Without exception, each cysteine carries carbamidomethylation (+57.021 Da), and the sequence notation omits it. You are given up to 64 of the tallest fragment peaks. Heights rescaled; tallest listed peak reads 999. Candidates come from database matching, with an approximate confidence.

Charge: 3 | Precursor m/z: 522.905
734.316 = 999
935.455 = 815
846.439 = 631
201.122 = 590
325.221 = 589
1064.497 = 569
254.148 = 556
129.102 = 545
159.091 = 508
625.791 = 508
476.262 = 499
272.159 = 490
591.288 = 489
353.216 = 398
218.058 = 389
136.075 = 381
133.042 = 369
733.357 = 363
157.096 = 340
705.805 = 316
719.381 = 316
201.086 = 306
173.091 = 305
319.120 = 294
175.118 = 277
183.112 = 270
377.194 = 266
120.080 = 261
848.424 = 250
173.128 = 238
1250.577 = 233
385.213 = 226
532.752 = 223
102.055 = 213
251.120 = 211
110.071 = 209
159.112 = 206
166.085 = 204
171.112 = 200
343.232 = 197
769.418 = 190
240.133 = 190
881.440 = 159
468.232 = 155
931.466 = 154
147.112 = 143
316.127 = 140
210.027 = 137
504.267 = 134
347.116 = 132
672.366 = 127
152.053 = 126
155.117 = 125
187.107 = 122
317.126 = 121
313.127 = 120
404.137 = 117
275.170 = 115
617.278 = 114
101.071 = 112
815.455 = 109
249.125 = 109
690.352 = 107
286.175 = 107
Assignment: VGCWESEKDVAMR, secure
Modifications: only the fixed ones | Molecular formula: C65H103N19O22S2 | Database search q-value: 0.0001 | Neutral mass: 1565.693 Da | Stretches of unproven order: A11-M12
Interpreted peaks: 102.06 E immonium | 129.10 a2+ | 133.04 C(cam) immonium | 157.10 b2+ | 159.09 W immonium | 171.11 int(VA) | 175.12 y1+ | 218.06 int(GC) | 316.13 int(WE) | 317.13 b3+ | 319.12 int(CW-CO) | 347.12 int(CW) | 377.19 y3+ | 404.14 int(GCW) | 468.23 y8++ | 476.26 y4+ | 532.75 y9++ | 591.29 y5+ | 617.28 y10-NH3++ | 625.79 y10++ | 705.81 y11++ | 719.38 y6+ | 734.32 y12++ | 848.42 y7+ | 935.46 y8+ | 1064.50 y9+ | 1250.58 y10+

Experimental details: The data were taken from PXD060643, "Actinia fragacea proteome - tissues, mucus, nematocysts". The biological material was derived from Actinia fragacea. Conditions of this sample: extract: SDT buffer protein extract, trypsin digest. Digestion of the proteins employed trypsin. Data were collected with HCD fragmentation on Q Exactive HF.